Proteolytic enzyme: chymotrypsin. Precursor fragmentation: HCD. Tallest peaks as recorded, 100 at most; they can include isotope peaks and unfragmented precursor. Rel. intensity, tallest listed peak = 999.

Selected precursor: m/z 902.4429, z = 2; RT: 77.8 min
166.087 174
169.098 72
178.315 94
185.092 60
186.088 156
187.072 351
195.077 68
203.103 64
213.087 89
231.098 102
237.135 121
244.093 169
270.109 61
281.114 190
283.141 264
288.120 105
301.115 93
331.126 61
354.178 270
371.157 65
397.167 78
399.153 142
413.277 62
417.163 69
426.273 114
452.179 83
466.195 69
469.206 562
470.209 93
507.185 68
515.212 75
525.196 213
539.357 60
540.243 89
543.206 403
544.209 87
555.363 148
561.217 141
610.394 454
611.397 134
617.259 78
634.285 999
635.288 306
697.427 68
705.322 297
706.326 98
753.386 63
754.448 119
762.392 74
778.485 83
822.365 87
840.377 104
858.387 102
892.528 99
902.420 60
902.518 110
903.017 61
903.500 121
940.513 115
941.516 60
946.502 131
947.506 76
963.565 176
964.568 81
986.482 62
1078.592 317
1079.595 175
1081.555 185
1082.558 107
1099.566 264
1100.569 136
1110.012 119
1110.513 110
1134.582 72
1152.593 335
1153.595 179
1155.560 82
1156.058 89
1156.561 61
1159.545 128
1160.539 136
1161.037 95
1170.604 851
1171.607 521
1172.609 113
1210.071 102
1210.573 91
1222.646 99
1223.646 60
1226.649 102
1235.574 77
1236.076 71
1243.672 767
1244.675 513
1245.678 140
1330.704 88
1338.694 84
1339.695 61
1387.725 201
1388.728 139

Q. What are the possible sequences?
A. ETGEGSPSLKIAPANADF - 99%

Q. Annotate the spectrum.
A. 166.087 y1 | 169.098 internal AP | 185.092 internal SP | 186.088 internal AN | 187.072 internal GE | 203.103 a2 | 213.087 b2-H2O | 231.098 b2 | 244.093 internal GEG | 270.109 b3-H2O | 281.114 y2 | 283.141 internal PAN | 288.120 b3 | 301.115 internal NAD | 331.126 internal GEGS | 354.178 internal APAN | 371.157 internal EGSP | 399.153 b4-H2O | 417.163 b4 | 426.273 internal PSLK | 466.195 y4 | 469.206 internal PANAD | 470.209 internal PANAD+i | 539.357 internal PSLKI | 543.206 b6-H2O | 544.209 b6-H2O+i | 561.217 b6 | 610.394 internal PSLKIA | 611.397 internal PSLKIA+i | 617.259 y6-NH3 | 634.285 y6 | 635.288 y6+i | 705.322 y7 | 706.326 y7+i | 753.386 b16-H2O²⁺ | 762.392 b16²⁺ | 840.377 b9-H2O | 858.387 b9 | 946.502 y9 | 947.506 y9+i | 986.482 b10 | 1081.555 b11-H2O | 1082.558 b11-H2O+i | 1099.566 b11 | 1100.569 b11+i | 1152.593 b12-H2O | 1153.595 b12-H2O+i | 1170.604 b12 | 1171.607 b12+i | 1172.609 b12+2i | 1226.649 y12-NH3 | 1243.672 y12 | 1244.675 y12+i | 1245.678 y12+2i | 1330.704 y13 | 1338.694 b14 | 1339.695 b14+i | 1387.725 y14 | 1388.728 y14+i